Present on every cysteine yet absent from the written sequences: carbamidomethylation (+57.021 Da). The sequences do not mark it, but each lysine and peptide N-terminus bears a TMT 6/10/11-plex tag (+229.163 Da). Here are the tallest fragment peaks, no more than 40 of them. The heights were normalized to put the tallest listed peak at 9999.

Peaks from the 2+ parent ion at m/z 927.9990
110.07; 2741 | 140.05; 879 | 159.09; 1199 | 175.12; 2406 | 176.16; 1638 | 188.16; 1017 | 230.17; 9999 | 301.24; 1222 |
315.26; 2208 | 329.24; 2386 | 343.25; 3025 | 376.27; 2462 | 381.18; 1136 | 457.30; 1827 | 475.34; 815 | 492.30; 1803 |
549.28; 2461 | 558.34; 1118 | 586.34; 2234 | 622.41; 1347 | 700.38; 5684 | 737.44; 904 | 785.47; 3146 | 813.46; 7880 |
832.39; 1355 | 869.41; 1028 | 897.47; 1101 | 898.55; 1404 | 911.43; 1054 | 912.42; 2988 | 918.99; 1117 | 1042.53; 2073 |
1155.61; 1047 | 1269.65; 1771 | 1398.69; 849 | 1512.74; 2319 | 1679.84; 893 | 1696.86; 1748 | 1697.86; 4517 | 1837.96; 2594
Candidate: LNENLLPPGEWTSR
P(correct): 99%
Modifications: only the fixed ones
Molecular formula: C80[13C]4H132N21[15N]O25
Theoretical neutral mass: 1853.9839 Da
Precursor error: -0.2 ppm
Explained intensity: 66%
Backbone bonds with an ion: 8 of 13
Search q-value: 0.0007
Protein: AP-2 complex subunit alpha (NEMVEDRAFT_v1g236331, A7RH33)
Location: 177-190
Neutral mass: 1853.983 Da
Residues whose order the peaks leave open: L6-P7, P8-E10, W11-S13
Assignments:
110.07; 2741 <none> | 140.05; 879 <none> | 159.09; 1199 <immonium W> | 175.12; 2406 <y1> | 176.16; 1638 <none> | 188.16; 1017 <none> | 230.17; 9999 <cleaved tag> | 301.24; 1222 <none> |
315.26; 2208 <a1> | 329.24; 2386 <none> | 343.25; 3025 <b1> | 376.27; 2462 <none> | 381.18; 1136 <internal-PPGE> | 457.30; 1827 <b2> | 475.34; 815 <none> | 492.30; 1803 <none> |
549.28; 2461 <y4> | 558.34; 1118 <a3> | 586.34; 2234 <b3> | 622.41; 1347 <none> | 700.38; 5684 <b4> | 737.44; 904 <none> | 785.47; 3146 <a5> | 813.46; 7880 <b5> |
832.39; 1355 <y7> | 869.41; 1028 <none> | 897.47; 1101 <none> | 898.55; 1404 <none> | 911.43; 1054 <y8-H2O> | 912.42; 2988 <y8-NH3> | 918.99; 1117 <prec-H2O^2> | 1042.53; 2073 <y9> |
1155.61; 1047 <y10> | 1269.65; 1771 <y11> | 1398.69; 849 <y12> | 1512.74; 2319 <y13> | 1679.84; 893 <none> | 1696.86; 1748 <none> | 1697.86; 4517 <none> | 1837.96; 2594 <none>

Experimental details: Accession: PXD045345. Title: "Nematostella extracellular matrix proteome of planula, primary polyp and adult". Species: Nematostella vectensis. Recorded for this sample: material: decellularized mesoglea (extracellular matrix). Cleaved with trypsin. Acquired on Q Exactive.